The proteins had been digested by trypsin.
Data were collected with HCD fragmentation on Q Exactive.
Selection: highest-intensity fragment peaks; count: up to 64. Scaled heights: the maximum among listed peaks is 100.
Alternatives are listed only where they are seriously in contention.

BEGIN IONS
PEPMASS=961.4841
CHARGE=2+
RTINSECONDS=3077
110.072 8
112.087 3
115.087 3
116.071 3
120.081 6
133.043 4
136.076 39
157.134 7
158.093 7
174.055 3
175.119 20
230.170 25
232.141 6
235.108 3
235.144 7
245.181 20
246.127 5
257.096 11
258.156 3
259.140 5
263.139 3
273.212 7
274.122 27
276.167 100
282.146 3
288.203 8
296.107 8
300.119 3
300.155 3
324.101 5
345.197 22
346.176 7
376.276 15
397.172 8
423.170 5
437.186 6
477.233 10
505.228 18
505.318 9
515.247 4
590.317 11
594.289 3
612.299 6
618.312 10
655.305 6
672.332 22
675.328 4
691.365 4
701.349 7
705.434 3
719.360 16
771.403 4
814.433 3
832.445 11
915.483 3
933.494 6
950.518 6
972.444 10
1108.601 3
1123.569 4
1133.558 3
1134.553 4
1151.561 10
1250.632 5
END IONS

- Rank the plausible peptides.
  [+229.1629]-DC[+57.0215]LTLTW[+31.9898]VPPSDTR [0.90]

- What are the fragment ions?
  R-NH3 immonium at 112.087; C(cam) immonium at 133.043; y1-NH3+ at 158.093; y1+ at 175.119; tag ion at 230.170; internal C[+57.0215]L-CO at 246.127; y2-H2O+ at 258.156; y2-NH3+ at 259.140; internal C[+57.0215]L at 274.122; y2+ at 276.167; internal PPS at 282.146; internal PSD at 300.119; b1+ at 345.197; internal PPSD at 397.172; a2+ at 477.233; b2+ at 505.228; a3+ at 590.317; b3+ at 618.312; y6-NH3+ at 655.305; y6+ at 672.332; a4+ at 691.365; b4-H2O+ at 701.349; b4+ at 719.360; y7+ at 771.403; b5-H2O+ at 814.433; b5+ at 832.445; b6-H2O+ at 915.483; b6+ at 933.494; y8-NH3+ at 972.444; a7+ at 1123.569; b7-H2O+ at 1133.558; b7-H2O+ 13C at 1134.553; b7+ at 1151.561; b8+ at 1250.632